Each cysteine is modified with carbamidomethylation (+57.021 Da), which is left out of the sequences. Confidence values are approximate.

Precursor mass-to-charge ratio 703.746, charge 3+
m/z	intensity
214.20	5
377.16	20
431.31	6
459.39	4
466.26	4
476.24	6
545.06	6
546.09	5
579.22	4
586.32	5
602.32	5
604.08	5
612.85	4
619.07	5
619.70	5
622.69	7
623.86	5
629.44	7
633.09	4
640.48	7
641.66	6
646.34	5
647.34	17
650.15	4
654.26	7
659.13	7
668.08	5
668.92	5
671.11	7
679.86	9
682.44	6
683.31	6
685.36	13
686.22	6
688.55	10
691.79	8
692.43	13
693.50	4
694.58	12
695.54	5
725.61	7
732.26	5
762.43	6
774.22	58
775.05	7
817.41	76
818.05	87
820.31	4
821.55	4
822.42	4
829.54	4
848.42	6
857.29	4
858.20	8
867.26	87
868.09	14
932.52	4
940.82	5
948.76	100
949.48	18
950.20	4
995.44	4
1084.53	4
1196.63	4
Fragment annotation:
y13++ 725.61
y14++ +P 774.22
y15++ +S 817.41
y16++ +V 867.26
y17++ +Y 948.76
b2 +VN 214.20
b3 +Y 377.16
b4 +V 476.24
y16-H2O++ 858.20
Assignment: VNYVSPAAVITPLLLVHFR
Match confidence: 0.90
Runners-up: none
PTMs: none
Monoisotopic mass: 2108.2146 Da
Species: Ceratopteris richardii
Order taken from the database: V1-N2, A7-R19

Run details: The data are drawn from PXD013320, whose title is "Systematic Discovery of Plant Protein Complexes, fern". Taxon: Ceratopteris richardii. The sample: run type: fraction series; material: frond extract; extract: native extract, size exclusion chromatography. For digestion, trypsin was used. Spectra from Orbitrap Fusion. Fragment tolerance: 0.5 m/z.